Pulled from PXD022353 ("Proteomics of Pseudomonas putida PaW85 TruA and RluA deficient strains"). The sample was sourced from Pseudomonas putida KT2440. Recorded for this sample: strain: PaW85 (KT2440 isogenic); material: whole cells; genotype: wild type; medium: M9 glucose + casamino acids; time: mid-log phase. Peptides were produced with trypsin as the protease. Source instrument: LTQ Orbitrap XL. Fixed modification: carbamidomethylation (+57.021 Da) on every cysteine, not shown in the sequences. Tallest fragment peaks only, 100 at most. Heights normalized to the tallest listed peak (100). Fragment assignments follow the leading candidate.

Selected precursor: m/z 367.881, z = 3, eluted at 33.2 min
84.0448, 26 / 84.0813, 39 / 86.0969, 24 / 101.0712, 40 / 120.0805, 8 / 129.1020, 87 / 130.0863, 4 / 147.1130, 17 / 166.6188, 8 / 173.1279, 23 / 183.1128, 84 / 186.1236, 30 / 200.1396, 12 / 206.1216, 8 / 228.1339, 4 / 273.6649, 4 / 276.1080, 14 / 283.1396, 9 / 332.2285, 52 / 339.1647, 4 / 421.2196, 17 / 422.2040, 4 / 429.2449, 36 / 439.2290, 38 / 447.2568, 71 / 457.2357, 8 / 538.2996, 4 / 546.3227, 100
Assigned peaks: y1 147.11, y3 332.23, y3^2 166.62, y4 447.26, y5 546.32, y5^2 273.66, b2 228.13, b4 457.24, y1-H2O 129.10, y1-NH3 130.09, y4-H2O 429.24, b3-NH3 339.16, b4-H2O 439.23, b5-H2O 538.30, a1 101.07, a2 200.14, GK internal 186.12, imm Q-NH3 84.04, imm K-NH3 84.08
Best match: QVQTVVDGKK
Reliability: almost certain
PTMs: none
Explained intensity: 75%
Source protein: Ubiquinol--cytochrome c reductase, cytochrome c1 (petC, Q88N93)
Protein's organism: Pseudomonas putida
Observed mass: 1100.621 Da
Stretches of unproven order: Q1-V2, Q3-T4, G8-K9